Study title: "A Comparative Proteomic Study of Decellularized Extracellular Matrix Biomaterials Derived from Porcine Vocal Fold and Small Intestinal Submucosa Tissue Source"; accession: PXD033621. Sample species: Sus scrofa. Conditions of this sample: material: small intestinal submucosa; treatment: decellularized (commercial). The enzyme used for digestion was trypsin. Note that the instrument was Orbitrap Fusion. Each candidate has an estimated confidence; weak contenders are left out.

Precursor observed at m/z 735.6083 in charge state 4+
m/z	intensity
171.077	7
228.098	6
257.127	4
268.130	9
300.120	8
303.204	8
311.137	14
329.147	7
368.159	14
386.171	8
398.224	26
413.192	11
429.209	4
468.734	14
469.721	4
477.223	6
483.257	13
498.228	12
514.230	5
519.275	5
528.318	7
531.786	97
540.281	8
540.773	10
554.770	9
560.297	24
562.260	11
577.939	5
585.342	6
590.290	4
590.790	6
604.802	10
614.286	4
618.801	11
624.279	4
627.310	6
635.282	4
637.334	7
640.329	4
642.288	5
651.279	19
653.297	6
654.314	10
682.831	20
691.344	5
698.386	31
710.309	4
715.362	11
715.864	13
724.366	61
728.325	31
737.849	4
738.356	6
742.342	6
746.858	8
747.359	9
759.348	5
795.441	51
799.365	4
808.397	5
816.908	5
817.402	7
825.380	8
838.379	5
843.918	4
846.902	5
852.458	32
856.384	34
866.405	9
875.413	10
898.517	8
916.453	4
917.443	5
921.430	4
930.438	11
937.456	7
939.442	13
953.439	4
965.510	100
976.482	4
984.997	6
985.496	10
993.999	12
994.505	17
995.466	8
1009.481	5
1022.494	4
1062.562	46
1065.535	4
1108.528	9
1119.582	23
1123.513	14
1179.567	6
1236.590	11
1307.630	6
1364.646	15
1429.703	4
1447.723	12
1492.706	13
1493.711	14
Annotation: 171.077 (int P[+15.9949]G) | 228.098 (int P[+15.9949]GG) | 257.127 (int AGQ) | 268.130 (int GPP[+15.9949]) | 300.120 (int P[+15.9949]GE) | 303.204 (y3) | 329.147 (int P[+15.9949]GGT) | 386.171 (int P[+15.9949]GGTG) | 398.224 (y8 2+) | 477.223 (b11 2+) | 483.257 (y10 2+) | 528.318 (y5) | 531.786 (y11 2+) | 540.281 (int P[+15.9949]GIAGQ) | 560.297 (y12 2+) | 562.260 (b13 2+) | 585.342 (y6) | 618.801 (b14 2+) | 654.314 (b15 2+) | 682.831 (b16 2+) | 698.386 (y7) | 715.362 (y16-H2O 2+) | 715.864 (y16-H2O 2+ 13C) | 724.366 (y16 2+) | 737.849 (b17-H2O 2+) | 738.356 (b17-H2O 2+ 13C) | 742.342 (b8) | 746.858 (b17 2+) | 747.359 (b17 2+ 13C) | 795.441 (y8) | 799.365 (b9) | 808.397 (y18-NH3 2+) | 816.908 (y18 2+) | 838.379 (b10-H2O) | 843.918 (y19-NH3 2+) | 852.458 (y9) | 856.384 (b10) | 930.438 (b22-H2O 2+) | 939.442 (b22 2+) | 953.439 (b11) | 965.510 (y10) | 984.997 (y22-H2O 2+) | 985.496 (y22-NH3 2+) | 993.999 (y22 2+) | 994.505 (y22 2+ 13C) | 1062.562 (y11) | 1119.582 (y12) | 1123.513 (b13) | 1236.590 (b14) | 1307.630 (b15) | 1364.646 (b16) | 1429.703 (y16-H2O) | 1447.723 (y16) | 1492.706 (b17) | 1493.711 (b17 13C)
ID: GAP[+15.9949]GEKGEGGPP[+15.9949]GIAGQP[+15.9949]GGTGPP[+15.9949]GPP[+15.9949]GPQGVK, probability 55%